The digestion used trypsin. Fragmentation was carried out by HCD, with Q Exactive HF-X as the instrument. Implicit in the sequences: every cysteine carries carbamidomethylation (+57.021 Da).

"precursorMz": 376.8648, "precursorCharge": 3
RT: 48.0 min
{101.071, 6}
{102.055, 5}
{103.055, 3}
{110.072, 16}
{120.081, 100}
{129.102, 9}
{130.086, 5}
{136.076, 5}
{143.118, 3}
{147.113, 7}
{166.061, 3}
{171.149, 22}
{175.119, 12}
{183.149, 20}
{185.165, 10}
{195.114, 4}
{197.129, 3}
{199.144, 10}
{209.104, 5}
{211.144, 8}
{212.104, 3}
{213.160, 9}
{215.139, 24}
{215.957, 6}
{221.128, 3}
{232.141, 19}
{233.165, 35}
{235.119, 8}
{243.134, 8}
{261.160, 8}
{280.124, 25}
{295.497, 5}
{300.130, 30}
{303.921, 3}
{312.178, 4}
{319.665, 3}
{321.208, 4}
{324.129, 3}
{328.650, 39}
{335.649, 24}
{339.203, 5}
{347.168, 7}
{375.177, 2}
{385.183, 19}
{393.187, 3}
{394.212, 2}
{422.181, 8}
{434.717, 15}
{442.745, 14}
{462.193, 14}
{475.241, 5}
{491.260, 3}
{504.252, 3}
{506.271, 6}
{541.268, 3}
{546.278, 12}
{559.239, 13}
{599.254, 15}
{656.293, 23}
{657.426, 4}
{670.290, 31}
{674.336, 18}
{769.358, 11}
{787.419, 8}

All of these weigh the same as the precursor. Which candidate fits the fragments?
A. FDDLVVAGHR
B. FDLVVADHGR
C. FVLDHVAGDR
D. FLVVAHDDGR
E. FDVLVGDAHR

The answer is D.

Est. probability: 99%
Peak identities:
110.072 immonium H
120.081 immonium F
171.149 int. VV-CO
175.119 y1
185.165 int. LV-CO
199.144 int. VV
209.104 int. AH
213.160 int. LV
232.141 y2
233.165 a2
261.160 b2
300.130 y5++
324.129 int. AHD
335.649 y6++
347.168 y3
385.183 y7++
434.717 y8++
462.193 y4
491.260 y9++
599.254 y5
670.290 y6
769.358 y7